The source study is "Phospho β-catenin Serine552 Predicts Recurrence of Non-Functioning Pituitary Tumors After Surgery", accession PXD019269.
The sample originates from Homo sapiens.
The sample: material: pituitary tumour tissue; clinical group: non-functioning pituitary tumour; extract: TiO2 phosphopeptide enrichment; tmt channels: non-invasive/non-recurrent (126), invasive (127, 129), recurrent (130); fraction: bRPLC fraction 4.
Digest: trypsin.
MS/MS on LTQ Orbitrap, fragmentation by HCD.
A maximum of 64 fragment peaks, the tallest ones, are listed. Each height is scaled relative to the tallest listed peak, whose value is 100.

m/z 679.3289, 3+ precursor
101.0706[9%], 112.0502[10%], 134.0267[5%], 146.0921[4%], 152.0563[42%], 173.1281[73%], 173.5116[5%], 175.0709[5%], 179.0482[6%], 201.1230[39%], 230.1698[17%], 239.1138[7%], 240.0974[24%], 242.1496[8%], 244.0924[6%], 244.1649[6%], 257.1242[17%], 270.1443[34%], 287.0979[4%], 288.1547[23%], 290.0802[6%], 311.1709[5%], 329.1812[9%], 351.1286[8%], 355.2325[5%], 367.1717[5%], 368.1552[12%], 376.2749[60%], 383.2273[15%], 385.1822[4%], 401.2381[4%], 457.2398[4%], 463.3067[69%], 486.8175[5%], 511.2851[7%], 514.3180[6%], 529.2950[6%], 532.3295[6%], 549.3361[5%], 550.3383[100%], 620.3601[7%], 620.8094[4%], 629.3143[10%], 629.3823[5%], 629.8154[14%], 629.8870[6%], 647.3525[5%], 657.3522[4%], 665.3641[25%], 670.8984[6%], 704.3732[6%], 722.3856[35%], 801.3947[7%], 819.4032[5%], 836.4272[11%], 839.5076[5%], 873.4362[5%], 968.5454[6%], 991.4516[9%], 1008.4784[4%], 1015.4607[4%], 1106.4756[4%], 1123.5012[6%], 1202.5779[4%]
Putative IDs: {"SLSLQQQQDGDNGDSSK[+229.1629]": 0.99}
PTMs: a TMT 6/10/11-plex tag on K17 | Monoisotopic mass: 2034.9657 Da | Explained intensity: 73% | Backbone bonds with an ion: 13 of 16 | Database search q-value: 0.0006 | Neutral mass: 2034.965 Da | Residues the ladder does not order: S1-L2, G10-D11
Labelled peaks:
101.0706[9%] imm Q, 112.0502[10%] ?, 134.0267[5%] ?, 146.0921[4%] ?, 152.0563[42%] ?, 173.1281[73%] a2, 173.5116[5%] ?, 175.0709[5%] int SS, 179.0482[6%] ?, 201.1230[39%] b2, 230.1698[17%] intact tag, 239.1138[7%] ?, 240.0974[24%] ?, 242.1496[8%] int LQ, 244.0924[6%] int QD, 244.1649[6%] ?, 257.1242[17%] int QQ, 270.1443[34%] b3-H2O, 287.0979[4%] int GDN, 288.1547[23%] b3, 290.0802[6%] ?, 311.1709[5%] int SLQ-H2O, 329.1812[9%] int SLQ, 351.1286[8%] ?, 355.2325[5%] ?, 367.1717[5%] ?, 368.1552[12%] ?, 376.2749[60%] y1, 383.2273[15%] b4-H2O, 385.1822[4%] int QQQ, 401.2381[4%] b4, 457.2398[4%] int SLQQ, 463.3067[69%] y2, 486.8175[5%] ?, 511.2851[7%] b5-H2O, 514.3180[6%] ?, 529.2950[6%] b5, 532.3295[6%] y3-H2O, 549.3361[5%] ?, 550.3383[100%] y3, 620.3601[7%] ?, 620.8094[4%] ?, 629.3143[10%] ?, 629.3823[5%] ?, 629.8154[14%] ?, 629.8870[6%] ?, 647.3525[5%] y4-H2O, 657.3522[4%] b6, 665.3641[25%] y4, 670.8984[6%] ?, 704.3732[6%] y5-H2O, 722.3856[35%] y5, 801.3947[7%] ?, 819.4032[5%] y6-NH3, 836.4272[11%] y6, 839.5076[5%] ?, 873.4362[5%] ?, 968.5454[6%] ?, 991.4516[9%] y8-NH3, 1008.4784[4%] y8, 1015.4607[4%] ?, 1106.4756[4%] y9-NH3, 1123.5012[6%] y9, 1202.5779[4%] ?